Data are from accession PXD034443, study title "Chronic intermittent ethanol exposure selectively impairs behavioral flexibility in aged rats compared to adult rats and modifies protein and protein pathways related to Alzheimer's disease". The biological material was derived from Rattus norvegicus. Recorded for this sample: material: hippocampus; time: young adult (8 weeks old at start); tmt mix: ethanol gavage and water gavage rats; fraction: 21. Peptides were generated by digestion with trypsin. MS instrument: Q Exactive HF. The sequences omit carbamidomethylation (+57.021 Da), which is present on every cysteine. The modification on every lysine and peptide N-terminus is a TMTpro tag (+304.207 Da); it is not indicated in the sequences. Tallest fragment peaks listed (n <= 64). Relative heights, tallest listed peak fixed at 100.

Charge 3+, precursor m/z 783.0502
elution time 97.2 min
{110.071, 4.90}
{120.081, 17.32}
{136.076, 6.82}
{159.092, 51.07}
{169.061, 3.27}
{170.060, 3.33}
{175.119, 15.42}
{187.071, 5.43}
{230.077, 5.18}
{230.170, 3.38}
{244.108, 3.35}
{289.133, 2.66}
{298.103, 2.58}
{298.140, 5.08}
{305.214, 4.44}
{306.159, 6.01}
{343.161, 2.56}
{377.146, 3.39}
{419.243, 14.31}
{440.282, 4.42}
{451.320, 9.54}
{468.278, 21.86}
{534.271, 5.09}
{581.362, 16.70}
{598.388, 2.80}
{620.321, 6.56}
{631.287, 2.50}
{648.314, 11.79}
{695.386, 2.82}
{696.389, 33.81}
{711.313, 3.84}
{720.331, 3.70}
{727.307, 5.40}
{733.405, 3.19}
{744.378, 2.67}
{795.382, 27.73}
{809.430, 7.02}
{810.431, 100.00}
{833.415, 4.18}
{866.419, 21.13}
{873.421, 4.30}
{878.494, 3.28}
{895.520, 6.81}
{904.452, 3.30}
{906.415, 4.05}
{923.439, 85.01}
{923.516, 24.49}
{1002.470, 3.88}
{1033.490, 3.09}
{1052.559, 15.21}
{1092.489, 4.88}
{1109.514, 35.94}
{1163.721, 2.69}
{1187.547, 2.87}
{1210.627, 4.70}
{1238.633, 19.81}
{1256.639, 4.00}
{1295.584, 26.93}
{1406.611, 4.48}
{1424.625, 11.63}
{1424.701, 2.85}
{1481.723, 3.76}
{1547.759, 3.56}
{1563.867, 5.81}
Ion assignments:
120.081,F immonium
136.076,Y immonium
159.092,W immonium
169.061,internal EG-H2O
175.119,y1
187.071,internal EG
230.077,internal DN
244.108,internal WG
289.133,y2-NH3
305.214,cleaved tag
306.159,y2
343.161,internal IDN
377.146,internal FND
419.243,y3
440.282,a1
468.278,b1
534.271,y4
581.362,b2
631.287,y5-NH3
648.314,y5
696.389,b3
795.382,y6
810.431,b4
866.419,y7
895.520,a5
906.415,y8-NH3
923.439,y8
923.516,b5
1052.559,b6
1092.489,y9-NH3
1109.514,y9
1210.627,a8
1238.633,b8
1295.584,y11
1406.611,y12-H2O
1424.625,y12
1424.701,b9
1481.723,b10
Interpretation: YIDNIEGEWGAFNDIMR
Probability correct: 0.99
PTMs: only the fixed ones | Precursor mass error: +0.5 ppm | Share of listed intensity explained: 86% | Cleavages seen: 15 of 16 | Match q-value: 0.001 | Peptide ends: one end was not made by the enzyme | Residues the ladder does not order: G7-E8